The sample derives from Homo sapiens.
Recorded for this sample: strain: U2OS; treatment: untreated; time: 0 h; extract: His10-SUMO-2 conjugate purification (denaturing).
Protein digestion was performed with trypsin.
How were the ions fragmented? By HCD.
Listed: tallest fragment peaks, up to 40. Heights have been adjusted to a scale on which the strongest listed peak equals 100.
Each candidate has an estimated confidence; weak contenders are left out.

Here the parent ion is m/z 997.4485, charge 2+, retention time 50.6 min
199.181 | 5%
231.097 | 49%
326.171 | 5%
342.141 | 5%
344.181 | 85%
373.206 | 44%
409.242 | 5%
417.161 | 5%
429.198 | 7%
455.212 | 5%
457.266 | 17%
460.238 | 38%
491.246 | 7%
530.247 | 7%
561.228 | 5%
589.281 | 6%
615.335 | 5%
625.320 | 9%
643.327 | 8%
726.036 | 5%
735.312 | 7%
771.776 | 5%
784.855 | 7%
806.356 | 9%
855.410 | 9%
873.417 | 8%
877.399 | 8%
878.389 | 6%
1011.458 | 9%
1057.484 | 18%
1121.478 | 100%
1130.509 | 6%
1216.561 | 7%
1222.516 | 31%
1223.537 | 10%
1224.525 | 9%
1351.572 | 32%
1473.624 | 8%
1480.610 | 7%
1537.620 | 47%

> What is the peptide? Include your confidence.
TELLGEETPM[+15.9949]AADEGSAEK (almost certain)

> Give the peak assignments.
{"491.246": "y(5)", "735.312": "y(7)", "806.356": "y(8)", "877.399": "y(9)", "1121.478": "y(11)", "1222.516": "y(12)", "1351.572": "y(13)", "1480.610": "y(14)", "1537.620": "y(15)", "231.097": "b(2)", "344.181": "b(3)", "457.266": "b(4)", "643.327": "b(6)", "873.417": "b(8)", "1057.484": "y(11)-CH4SO", "1473.624": "y(15)-CH4SO", "326.171": "b(3)-H2O", "625.320": "b(6)-H2O", "855.410": "b(8)-H2O", "615.335": "a(6)", "417.161": "internal GEET", "429.198": "internal LGEE"}

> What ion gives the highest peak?
m/z 1121.478 is y(11): the last 11 residues (PMAADEGSAEK), charge 1+.

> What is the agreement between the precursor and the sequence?
The error is -0.5 ppm relative to the theoretical m/z of 997.4490.

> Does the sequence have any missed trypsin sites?
The peptide contains none.

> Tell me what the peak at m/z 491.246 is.
What appears at m/z 491.246 is y(5), namely the last 5 residues (GSAEK), charge 1+.